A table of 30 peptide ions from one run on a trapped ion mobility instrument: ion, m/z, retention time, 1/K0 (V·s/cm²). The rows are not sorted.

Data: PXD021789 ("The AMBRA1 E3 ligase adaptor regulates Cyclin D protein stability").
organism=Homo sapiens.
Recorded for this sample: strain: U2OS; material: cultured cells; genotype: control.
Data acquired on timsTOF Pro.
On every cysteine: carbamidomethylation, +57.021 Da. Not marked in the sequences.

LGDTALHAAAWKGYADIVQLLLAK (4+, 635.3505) RT 37.9 min; 1/K0 = 0.897
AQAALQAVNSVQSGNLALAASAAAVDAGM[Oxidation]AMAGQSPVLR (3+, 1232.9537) RT 35.8 min; 1/K0 = 1.246
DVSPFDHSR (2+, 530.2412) RT 8.1 min; 1/K0 = 0.871
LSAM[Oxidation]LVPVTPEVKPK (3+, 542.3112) RT 18.8 min; 1/K0 = 0.869
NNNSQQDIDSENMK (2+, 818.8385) RT 5.5 min; 1/K0 = 1.020
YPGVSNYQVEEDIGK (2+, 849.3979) RT 18.1 min; 1/K0 = 1.082
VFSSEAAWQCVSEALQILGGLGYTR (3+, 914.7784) RT 46.0 min; 1/K0 = 1.027
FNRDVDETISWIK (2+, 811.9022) RT 21.2 min; 1/K0 = 1.087
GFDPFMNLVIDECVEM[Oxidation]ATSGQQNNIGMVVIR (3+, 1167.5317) RT 39.1 min; 1/K0 = 1.127
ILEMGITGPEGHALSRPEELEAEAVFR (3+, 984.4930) RT 26.3 min; 1/K0 = 1.125
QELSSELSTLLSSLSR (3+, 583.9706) RT 36.4 min; 1/K0 = 0.902
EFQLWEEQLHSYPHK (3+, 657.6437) RT 20.7 min; 1/K0 = 0.904
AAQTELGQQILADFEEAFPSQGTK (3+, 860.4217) RT 37.0 min; 1/K0 = 1.073
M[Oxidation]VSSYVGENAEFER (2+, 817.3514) RT 14.8 min; 1/K0 = 1.049
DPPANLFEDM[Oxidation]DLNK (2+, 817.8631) RT 20.2 min; 1/K0 = 1.074
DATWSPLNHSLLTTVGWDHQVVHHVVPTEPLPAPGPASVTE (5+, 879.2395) RT 30.7 min; 1/K0 = 1.049
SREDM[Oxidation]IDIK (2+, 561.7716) RT 6.4 min; 1/K0 = 0.897
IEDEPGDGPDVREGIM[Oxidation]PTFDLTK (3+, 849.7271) RT 21.7 min; 1/K0 = 0.962
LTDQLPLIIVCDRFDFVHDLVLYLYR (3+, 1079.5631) RT 44.6 min; 1/K0 = 1.105
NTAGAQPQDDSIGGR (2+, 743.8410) RT 6.0 min; 1/K0 = 0.965
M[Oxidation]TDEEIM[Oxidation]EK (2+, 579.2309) RT 0.7 min; 1/K0 = 0.870
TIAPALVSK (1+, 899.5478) RT 12.8 min; 1/K0 = 1.261
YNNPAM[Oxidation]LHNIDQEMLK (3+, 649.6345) RT 18.1 min; 1/K0 = 0.896
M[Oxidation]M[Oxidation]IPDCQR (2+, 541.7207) RT 4.9 min; 1/K0 = 0.861
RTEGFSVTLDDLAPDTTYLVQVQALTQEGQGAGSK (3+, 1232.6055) RT 33.7 min; 1/K0 = 1.166
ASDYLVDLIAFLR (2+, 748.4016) RT 40.9 min; 1/K0 = 1.077
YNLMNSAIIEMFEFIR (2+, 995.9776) RT 44.6 min; 1/K0 = 1.175
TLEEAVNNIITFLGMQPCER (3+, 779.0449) RT 41.1 min; 1/K0 = 1.017
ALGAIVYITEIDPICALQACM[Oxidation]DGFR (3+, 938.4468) RT 39.1 min; 1/K0 = 1.028
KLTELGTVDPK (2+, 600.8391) RT 11.1 min; 1/K0 = 0.945